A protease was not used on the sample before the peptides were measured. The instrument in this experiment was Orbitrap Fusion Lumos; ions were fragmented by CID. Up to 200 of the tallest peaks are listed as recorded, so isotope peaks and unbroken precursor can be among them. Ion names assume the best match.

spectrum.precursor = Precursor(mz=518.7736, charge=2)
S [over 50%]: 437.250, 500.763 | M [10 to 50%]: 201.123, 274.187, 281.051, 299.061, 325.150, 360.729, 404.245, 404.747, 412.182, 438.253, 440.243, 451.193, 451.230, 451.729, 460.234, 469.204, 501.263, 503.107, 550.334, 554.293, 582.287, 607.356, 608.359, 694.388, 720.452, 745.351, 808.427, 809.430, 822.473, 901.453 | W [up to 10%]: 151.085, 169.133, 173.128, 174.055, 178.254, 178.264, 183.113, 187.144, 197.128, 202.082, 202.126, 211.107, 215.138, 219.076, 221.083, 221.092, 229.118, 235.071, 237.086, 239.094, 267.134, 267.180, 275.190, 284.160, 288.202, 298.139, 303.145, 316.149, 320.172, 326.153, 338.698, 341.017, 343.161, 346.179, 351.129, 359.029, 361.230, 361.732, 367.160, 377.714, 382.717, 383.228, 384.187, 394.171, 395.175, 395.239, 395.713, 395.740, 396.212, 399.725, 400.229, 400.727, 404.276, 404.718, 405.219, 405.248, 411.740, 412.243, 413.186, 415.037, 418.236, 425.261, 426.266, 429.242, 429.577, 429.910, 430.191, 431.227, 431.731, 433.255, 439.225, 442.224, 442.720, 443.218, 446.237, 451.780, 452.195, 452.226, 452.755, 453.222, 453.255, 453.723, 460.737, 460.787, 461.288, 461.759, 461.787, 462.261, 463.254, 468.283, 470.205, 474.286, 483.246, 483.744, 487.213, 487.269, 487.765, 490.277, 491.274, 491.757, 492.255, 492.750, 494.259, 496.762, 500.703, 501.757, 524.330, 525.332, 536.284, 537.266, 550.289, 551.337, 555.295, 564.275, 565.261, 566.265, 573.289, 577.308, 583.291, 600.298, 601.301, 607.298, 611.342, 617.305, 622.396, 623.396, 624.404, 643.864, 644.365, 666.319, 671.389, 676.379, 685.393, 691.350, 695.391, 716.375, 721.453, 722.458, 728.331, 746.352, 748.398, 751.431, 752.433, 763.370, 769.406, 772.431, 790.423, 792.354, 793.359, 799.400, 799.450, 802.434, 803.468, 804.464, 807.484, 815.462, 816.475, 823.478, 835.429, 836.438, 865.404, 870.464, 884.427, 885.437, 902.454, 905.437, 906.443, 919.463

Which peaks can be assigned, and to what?
  274.19 y2 +RV
  437.25 y3 +Y
  550.33 y4 +I
  607.36 y5 +G
  694.39 y6 +S
  808.43 y7 +N
  404.72 y7²⁺
  229.12 b2 +EV
  343.16 b3 +N
  430.19 b4 +S
  487.21 b5 +G
  600.30 b6 +I
  919.46 b8 +YR
  460.23 b8²⁺
  676.38 y6-H2O
  790.42 y7-H2O
  395.71 y7-H2O²⁺
  211.11 b2-H2O
  325.15 b3-H2O
  412.18 b4-H2O
  469.20 b5-H2O
  582.29 b6-H2O
  745.35 b7-H2O
  901.45 b8-H2O
  451.23 b8-H2O²⁺
  201.12 a2
  202.08 NS internal
  320.17 YR internal
  433.26 IYR internal
  490.28 GIYR internal
  202.13 a2 isotope
  275.19 y2 isotope
  326.15 b3-H2O isotope
  396.21 y7-H2O²⁺ isotope
  405.22 y7²⁺ isotope
  413.19 b4-H2O isotope
  438.25 y3 isotope
  451.73 b8-H2O²⁺ isotope
  460.74 b8²⁺ isotope
  470.21 b5-H2O isotope
  551.34 y4 isotope
  583.29 b6-H2O isotope
  601.30 b6 isotope
  608.36 y5 isotope
  695.39 y6 isotope
  746.35 b7-H2O isotope
  809.43 y7 isotope
  902.45 b8-H2O isotope

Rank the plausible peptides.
{"EVNSGIYRV": "99%"}

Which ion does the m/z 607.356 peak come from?
At m/z 607.356: y5, corresponding to the last 5 residues (GIYRV), charge 1+.